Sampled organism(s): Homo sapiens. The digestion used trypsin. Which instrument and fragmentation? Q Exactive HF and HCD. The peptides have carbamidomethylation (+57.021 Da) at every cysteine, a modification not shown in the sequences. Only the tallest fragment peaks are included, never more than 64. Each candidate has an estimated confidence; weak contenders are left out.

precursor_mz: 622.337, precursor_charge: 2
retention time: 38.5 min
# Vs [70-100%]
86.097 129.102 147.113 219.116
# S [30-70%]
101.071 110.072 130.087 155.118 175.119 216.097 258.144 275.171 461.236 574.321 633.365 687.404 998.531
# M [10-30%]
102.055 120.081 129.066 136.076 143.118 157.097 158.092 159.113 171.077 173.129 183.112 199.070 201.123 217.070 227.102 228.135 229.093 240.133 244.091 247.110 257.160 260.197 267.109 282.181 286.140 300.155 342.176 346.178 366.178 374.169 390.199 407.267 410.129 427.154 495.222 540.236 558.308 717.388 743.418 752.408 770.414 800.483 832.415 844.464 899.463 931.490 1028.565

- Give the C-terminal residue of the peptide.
  Lysine [K].

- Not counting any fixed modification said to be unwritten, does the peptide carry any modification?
  No modifications to list.

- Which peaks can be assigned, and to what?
  147.113: y1+ +K, 275.171: y2+ +Q, 390.199: y3+ +D, 461.236: y4+ +A, 574.321: y5+ +L, 687.404: y6+ +L, 800.483: y7+ +L, 1028.565: y9+ +NN, 216.097: b2+ +TN, 129.102: y1-H2O+, 130.087: y1-NH3+, 257.160: y2-H2O+, 258.144: y2-NH3+, 199.070: b2-NH3+, 427.154: b4-NH3+, 540.236: b5-NH3+, 300.155: int(LAD), 342.176: int(NNL), 86.097: L/I immonium, 101.071: Q immonium

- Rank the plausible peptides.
  TNNNLLLADQK
Assignment confidence: 99%

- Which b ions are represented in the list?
  b2.

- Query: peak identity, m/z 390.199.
  m/z 390.199 = y3+; the last 3 residues (DQK), charge 1+.

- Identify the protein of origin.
  Unconventional myosin-Ib (MYO1B, O43795), residues 1011 to 1021.